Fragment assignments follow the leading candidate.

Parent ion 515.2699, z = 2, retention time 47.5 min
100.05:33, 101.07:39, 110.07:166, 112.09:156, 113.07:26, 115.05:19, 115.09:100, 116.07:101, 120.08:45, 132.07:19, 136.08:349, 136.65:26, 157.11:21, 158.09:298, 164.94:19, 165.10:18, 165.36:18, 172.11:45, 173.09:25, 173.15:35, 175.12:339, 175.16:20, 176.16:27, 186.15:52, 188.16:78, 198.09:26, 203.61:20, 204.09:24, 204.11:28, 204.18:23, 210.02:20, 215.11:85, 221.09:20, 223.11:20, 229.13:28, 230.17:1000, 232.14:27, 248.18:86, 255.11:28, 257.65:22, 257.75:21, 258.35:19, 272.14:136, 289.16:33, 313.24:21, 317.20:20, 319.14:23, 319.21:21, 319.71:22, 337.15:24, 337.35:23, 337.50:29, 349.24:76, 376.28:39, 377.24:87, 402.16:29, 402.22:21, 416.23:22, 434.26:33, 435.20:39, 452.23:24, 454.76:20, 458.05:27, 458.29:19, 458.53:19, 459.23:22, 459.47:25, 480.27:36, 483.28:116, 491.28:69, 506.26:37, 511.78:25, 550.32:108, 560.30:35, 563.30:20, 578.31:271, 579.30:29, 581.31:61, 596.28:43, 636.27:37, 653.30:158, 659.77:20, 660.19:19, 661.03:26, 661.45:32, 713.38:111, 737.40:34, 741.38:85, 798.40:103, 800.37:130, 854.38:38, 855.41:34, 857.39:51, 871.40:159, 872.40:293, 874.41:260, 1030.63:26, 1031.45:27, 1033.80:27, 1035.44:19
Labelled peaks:
y1 175.12
y2 232.14
y3 289.16
y4 452.23
y6 596.28
y7 653.30
b1 377.24
b2 434.26
b3 491.28
b4 578.31
b5 741.38
b6 798.40
b7 855.41
y1-H2O 157.11
y1-NH3 158.09
y2-NH3 215.11
y3-NH3 272.14
y4-NH3 435.20
y7-NH3 636.27
b4-H2O 560.30
a1 349.24
a4 550.32
a5 713.38
precursor-H2O^2 506.26
imm R-NH3 112.09
imm F 120.08
imm Y 136.08
tag ion 230.17
Best hit: [TMT6plex]-FGGSYGGR (secure)
Mods: a TMT 6/10/11-plex tag on the N-terminus | Molecular formula: C43[13C]4H69N12[15N]O13 | Mass error: +1.0 ppm | Precursor neutral mass: 1028.525 Da | Residues whose order the peaks leave open: none

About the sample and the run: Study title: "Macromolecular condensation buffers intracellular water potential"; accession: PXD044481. The sample analysed here came from Mus musculus. Sample details: material: primary lung fibroblasts; tmt channels: control, hypoosmotic, hyperosmotic, low temperature, high temperature (duplicates) mixed in one run. Proteolytic enzyme: trypsin. Fragmentation by HCD; spectra measured on Q Exactive.